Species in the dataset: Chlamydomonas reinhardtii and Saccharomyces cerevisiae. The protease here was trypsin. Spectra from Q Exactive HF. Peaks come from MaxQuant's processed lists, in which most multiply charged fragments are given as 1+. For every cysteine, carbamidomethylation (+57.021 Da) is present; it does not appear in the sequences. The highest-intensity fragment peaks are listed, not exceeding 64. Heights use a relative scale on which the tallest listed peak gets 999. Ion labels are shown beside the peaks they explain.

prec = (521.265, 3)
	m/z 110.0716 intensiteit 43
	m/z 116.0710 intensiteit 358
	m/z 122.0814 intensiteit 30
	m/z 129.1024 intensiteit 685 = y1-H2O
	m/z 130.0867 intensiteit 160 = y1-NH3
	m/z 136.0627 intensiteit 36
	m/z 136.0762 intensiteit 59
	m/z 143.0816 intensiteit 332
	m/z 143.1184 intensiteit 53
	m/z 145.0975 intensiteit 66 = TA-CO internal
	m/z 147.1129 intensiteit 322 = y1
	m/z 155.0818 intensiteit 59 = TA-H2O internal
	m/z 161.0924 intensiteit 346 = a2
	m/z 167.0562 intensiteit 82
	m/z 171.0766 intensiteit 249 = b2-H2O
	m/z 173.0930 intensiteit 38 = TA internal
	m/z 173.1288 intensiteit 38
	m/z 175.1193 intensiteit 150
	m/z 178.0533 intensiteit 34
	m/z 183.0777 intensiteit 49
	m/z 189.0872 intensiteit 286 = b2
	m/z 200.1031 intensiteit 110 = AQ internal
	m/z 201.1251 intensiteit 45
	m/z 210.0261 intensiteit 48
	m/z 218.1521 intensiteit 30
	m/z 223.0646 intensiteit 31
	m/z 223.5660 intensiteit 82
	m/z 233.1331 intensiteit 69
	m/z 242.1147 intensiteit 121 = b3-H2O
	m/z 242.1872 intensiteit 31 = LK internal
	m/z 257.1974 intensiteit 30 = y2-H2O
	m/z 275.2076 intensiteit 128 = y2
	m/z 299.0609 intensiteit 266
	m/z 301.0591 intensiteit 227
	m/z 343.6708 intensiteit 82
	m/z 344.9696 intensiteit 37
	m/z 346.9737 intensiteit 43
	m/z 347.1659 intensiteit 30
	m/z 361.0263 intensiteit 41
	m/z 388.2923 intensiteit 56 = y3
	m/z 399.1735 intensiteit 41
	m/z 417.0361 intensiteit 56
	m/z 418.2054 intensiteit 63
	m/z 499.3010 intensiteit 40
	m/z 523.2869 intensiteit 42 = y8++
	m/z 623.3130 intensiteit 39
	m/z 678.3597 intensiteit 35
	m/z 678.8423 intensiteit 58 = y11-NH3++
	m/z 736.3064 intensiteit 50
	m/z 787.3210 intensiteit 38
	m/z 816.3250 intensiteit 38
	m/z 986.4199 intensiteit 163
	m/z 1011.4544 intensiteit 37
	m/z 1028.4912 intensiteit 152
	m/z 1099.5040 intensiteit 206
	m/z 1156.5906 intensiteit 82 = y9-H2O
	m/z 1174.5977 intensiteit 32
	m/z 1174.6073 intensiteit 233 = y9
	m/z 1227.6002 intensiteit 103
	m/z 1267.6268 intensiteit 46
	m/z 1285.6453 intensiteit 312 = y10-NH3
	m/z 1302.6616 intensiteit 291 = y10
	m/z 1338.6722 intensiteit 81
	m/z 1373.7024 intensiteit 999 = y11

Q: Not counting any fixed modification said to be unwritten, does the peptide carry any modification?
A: None to report.

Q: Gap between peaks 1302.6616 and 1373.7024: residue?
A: Measured gap 71.0408 versus residue mass 71.0371: a match to alanine (A).

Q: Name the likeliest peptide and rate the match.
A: STAQEEERNELKK (0.99)